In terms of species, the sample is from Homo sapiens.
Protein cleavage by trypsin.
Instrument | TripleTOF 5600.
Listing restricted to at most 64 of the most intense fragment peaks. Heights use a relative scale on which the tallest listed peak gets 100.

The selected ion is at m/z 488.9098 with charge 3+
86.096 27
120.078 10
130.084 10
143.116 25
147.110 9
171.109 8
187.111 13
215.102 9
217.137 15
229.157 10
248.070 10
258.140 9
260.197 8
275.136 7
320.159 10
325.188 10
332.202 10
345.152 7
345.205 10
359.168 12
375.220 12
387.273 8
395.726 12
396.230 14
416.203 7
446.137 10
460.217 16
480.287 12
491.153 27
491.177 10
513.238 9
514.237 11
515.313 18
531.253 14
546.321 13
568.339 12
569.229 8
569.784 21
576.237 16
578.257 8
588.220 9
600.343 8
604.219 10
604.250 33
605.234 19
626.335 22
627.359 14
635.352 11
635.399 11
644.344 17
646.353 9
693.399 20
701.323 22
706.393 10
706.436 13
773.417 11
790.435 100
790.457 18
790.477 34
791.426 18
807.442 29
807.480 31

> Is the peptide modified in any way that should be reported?
Yes, it has carbamidomethylation on C2.

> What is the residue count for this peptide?
Residues: 13.

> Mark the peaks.
147.11,y1
260.20,y2
546.32,y5
693.40,y6
790.44,y7
395.73,y7²⁺
248.07,b2
491.15,b4
604.25,b5
130.08,y1-NH3
773.42,y7-NH3
460.22,int(PFNT)
531.25,int(PFNTA)
644.34,int(PFNTAL)
86.10,immonium L/I

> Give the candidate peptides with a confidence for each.
SC[Carbamidomethyl]ENLAPFNTALK
Chance of being right: 99%
Alternative assignments: nothing close

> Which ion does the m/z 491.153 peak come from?
The annotation at m/z 491.153 is b4, which stands for the first 4 residues (SCEN), charge 1+.

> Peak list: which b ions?
b2, b4 and b5.

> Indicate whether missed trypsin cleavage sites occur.
None were missed.